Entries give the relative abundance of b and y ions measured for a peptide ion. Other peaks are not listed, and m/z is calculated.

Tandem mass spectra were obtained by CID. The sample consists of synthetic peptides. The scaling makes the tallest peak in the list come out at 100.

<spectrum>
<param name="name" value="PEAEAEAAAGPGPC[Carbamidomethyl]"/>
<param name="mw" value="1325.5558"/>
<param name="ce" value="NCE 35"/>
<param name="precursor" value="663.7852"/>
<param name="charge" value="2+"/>
<mass>276.101 298.140 333.123 427.182 430.175 487.197 498.219 558.234 627.262 629.271 698.299 700.308 769.336 829.351 840.373 897.395 900.388 1029.431 1051.469 1148.522</mass>
<intensity>5 1 2 3 17 92 4 45 38 40 31 36 44 5 100 17 3 1 6 4</intensity>
<label>"y2" "b3" "y3" "b4" "y4" "y5" "b5" "y6" "b6" "y7" "b7" "y8" "b8" "y9" "b9" "b10" "y10" "y11" "b12" "b13"</label>
</spectrum>

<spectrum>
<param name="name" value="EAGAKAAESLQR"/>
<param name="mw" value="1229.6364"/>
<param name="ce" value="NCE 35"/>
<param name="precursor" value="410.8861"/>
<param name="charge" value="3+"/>
<mass>175.119 201.087 208.634 252.150 303.178 316.672 416.262 451.756 503.294 515.786 632.336</mass>
<intensity>13 7 13 67 100 13 27 7 87 33 13</intensity>
<label>"y1" "b2" "y3²⁺" "y4²⁺" "y2" "y5²⁺" "y3" "y8²⁺" "y4" "y10²⁺" "y5"</label>
</spectrum>

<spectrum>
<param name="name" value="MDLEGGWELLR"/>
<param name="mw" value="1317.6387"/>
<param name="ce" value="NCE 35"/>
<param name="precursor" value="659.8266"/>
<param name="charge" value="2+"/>
<mass>247.075 288.203 358.708 360.159 401.287 415.730 489.201 530.330 536.793 546.223 594.306 603.244 716.409 773.430 789.324 830.452 918.366 959.495 1031.450 1072.579 1144.534 1187.605</mass>
<intensity>13 9 6 17 12 3 26 24 27 6 3 6 15 22 9 100 6 38 8 18 10 6</intensity>
<label>"b2" "y2" "y5²⁺" "b3" "y3" "y7²⁺" "b4" "y4" "y9²⁺" "b5" "y10²⁺" "b6" "y5" "y6" "b7" "y7" "b8" "y8" "b9" "y9" "b10" "y10"</label>
</spectrum>

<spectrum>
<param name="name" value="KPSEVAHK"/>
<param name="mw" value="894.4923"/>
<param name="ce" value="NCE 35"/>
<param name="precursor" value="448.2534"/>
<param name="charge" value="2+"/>
<mass>226.155 375.201 384.206 442.230 612.335 670.352 749.394 767.405</mass>
<intensity>23 31 69 31 15 23 77 100</intensity>
<label>"b2" "b7²⁺" "y7²⁺" "b4" "b6" "y6" "b7" "y7"</label>
</spectrum>

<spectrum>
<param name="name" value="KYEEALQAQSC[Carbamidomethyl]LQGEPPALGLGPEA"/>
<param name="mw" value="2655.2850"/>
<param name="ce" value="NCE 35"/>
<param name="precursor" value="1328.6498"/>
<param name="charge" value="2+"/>
<mass>543.277 550.251 656.361 734.372 824.451 862.430 921.504 933.468 1050.547 1057.515 1061.526 1086.026 1107.568 1142.568 1148.558 1171.078 1235.627 1284.126 1308.589 1348.711 1421.673 1508.741 1549.732 1595.773 1606.753 1723.832 1735.796 1794.869 1832.848 1922.928</mass>
<intensity>5 1 5 4 3 5 100 5 2 1 9 1 12 10 4 2 4 2 2 1 7 2 13 5 3 2 63 3 2 2</intensity>
<label>"y6" "b4" "y7" "b6" "y9" "b7" "y10" "b8" "y11" "b19²⁺" "b9" "b20²⁺" "y12" "b21²⁺" "b10" "b22²⁺" "y13" "b24²⁺" "b11" "y14" "b12" "y15" "b13" "y16" "b14" "y17" "b15" "y18" "b16" "y19"</label>
</spectrum>

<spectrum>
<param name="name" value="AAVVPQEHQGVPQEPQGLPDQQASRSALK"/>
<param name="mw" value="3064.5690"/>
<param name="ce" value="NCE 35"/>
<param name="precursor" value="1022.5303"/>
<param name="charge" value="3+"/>
<mass>341.218 494.780 600.820 661.399 685.873 695.372 732.436 749.902 798.429 832.431 860.495 862.950 876.937 933.479 960.490 975.506 988.553 1053.551 1116.580 1117.580 1186.109 1200.633 1250.631 1314.660 1324.662 1341.691 1363.186 1370.739 1403.697 1412.720 1460.239 1462.255 1470.734 1595.850 1865.950</mass>
<intensity>2 3 8 1 3 1 2 2 26 3 4 3 2 5 4 70 9 10 25 17 12 13 4 2 1 1 100 2 2 7 4 2 9 3 1</intensity>
<label>"b4" "y9²⁺" "y11²⁺" "y6" "y13²⁺" "b7" "y7" "y14²⁺" "y15²⁺" "b8" "y8" "y16²⁺" "b17²⁺" "b18²⁺" "b9" "y18²⁺" "y9" "y20²⁺" "b11" "y21²⁺" "y22²⁺" "y11" "y23²⁺" "y24²⁺" "b25²⁺" "b13" "y25²⁺" "y13" "b27²⁺" "y26²⁺" "b28²⁺" "y27²⁺" "b14" "y15" "b18"</label>
</spectrum>

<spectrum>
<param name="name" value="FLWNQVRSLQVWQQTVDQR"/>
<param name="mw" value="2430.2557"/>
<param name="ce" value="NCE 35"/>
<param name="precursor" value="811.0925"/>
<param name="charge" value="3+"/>
<mass>259.140 261.160 303.178 373.693 418.204 437.723 447.239 472.759 516.275 517.273 530.762 561.282 572.817 580.296 618.321 636.846 644.326 686.380 689.341 700.868 744.384 746.379 779.420 788.409 822.434 843.449 871.968 874.438 907.478 935.998 944.510 958.002 993.019 1007.536 1031.542 1060.517 1065.050 1086.059 1129.079 1142.601 1144.626 1159.585 1272.685 1287.644 1371.753 1557.833 1685.891</mass>
<intensity>1 4 58 2 35 6 6 2 4 29 15 8 14 12 60 47 7 83 15 5 15 80 84 21 19 61 24 73 51 38 8 48 59 51 4 73 54 100 8 5 17 26 20 10 37 8 1</intensity>
<label>"y4²⁺" "b2" "y2" "y6²⁺" "y3" "y7²⁺" "b3" "b7²⁺" "b8²⁺" "y4" "y8²⁺" "b4" "b9²⁺" "y9²⁺" "y5" "b10²⁺" "y10²⁺" "b11²⁺" "b5" "y11²⁺" "y12²⁺" "y6" "b12²⁺" "b6" "y13²⁺" "b13²⁺" "y14²⁺" "y7" "b14²⁺" "y15²⁺" "b7" "b15²⁺" "y16²⁺" "b16²⁺" "b8" "y8" "b17²⁺" "y17²⁺" "b18²⁺" "y18²⁺" "b9" "y9" "b10" "y10" "b11" "b12" "b13"</label>
</spectrum>

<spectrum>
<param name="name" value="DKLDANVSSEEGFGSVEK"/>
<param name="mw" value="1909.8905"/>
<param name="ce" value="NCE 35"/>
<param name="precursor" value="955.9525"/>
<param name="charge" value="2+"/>
<mass>357.213 375.224 462.256 472.240 491.230 519.277 530.251 543.277 578.262 594.773 623.283 627.796 657.320 666.346 684.818 696.818 720.336 723.367 725.328 756.389 768.844 777.850 818.378 834.392 843.421 852.410 882.900 898.439 930.453 981.452 1059.495 1068.484 1155.516 1188.538 1254.585 1368.628 1392.628 1439.665 1449.649 1536.681 1554.692 1635.750 1667.776 1764.792</mass>
<intensity>6 6 6 17 3 19 6 8 6 6 8 3 8 8 14 3 8 28 8 25 8 8 6 8 19 25 31 69 22 8 14 28 100 14 31 31 11 39 6 6 19 8 11 8</intensity>
<label>"b3" "y3" "y4" "b4" "y9²⁺" "y5" "b10²⁺" "b5" "y11²⁺" "b11²⁺" "b12²⁺" "y12²⁺" "b6" "y6" "y13²⁺" "b13²⁺" "y14²⁺" "y7" "b14²⁺" "b7" "b15²⁺" "y15²⁺" "b16²⁺" "y16²⁺" "b8" "y8" "b17²⁺" "y17²⁺" "b9" "y9" "b10" "y10" "y11" "b11" "y12" "y13" "b13" "y14" "b14" "b15" "y15" "b16" "y16" "b17"</label>
</spectrum>

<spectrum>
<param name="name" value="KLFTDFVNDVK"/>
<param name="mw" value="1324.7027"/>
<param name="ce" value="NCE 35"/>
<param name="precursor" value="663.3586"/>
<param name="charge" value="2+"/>
<mass>242.186 246.181 361.208 389.255 475.251 483.258 490.302 540.772 542.769 574.320 590.306 599.311 605.329 721.388 752.398 836.415 851.466 937.463 965.509 1080.536 1084.531 1179.604 1197.615</mass>
<intensity>8 31 4 4 7 3 3 2 2 6 4 2 28 33 5 20 11 34 3 100 77 24 46</intensity>
<label>"b2" "y2" "y3" "b3" "y4" "b8²⁺" "b4" "b9²⁺" "y9²⁺" "y5" "b10²⁺" "y10²⁺" "b5" "y6" "b6" "y7" "b7" "y8" "b8" "b9" "y9" "b10" "y10"</label>
</spectrum>

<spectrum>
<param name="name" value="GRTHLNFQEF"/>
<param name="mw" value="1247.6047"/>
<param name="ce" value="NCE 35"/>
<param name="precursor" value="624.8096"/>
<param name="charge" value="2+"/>
<mass>295.129 340.185 413.720 423.187 452.236 477.749 542.270 565.320 570.256 596.299 679.363 684.299 797.383 826.432 934.442 954.490 1035.489 1083.533</mass>
<intensity>2 4 6 4 9 30 100 23 5 3 18 4 3 16 1 16 1 1</intensity>
<label>"y2" "b6²⁺" "b7²⁺" "y3" "b4" "b8²⁺" "b9²⁺" "b5" "y4" "y9²⁺" "b6" "y5" "y6" "b7" "y7" "b8" "y8" "b9"</label>
</spectrum>

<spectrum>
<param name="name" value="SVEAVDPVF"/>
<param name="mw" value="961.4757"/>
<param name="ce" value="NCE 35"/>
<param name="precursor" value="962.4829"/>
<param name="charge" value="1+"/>
<mass>316.150 362.207 387.187 477.234 486.256 576.303 601.283 647.340 698.336 776.383 797.404</mass>
<intensity>2 34 15 49 20 9 61 13 17 33 100</intensity>
<label>"b3" "y3" "b4" "y4" "b5" "y5" "b6" "y6" "b7" "y7" "b8"</label>
</spectrum>

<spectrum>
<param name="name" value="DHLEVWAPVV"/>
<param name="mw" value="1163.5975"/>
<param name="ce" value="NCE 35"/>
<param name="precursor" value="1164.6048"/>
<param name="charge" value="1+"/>
<mass>366.177 495.220 594.288 780.367 851.405 948.457 1047.526 1049.578</mass>
<intensity>1 4 11 23 100 2 15 2</intensity>
<label>"b3" "b4" "b5" "b6" "b7" "b8" "b9" "y9"</label>
</spectrum>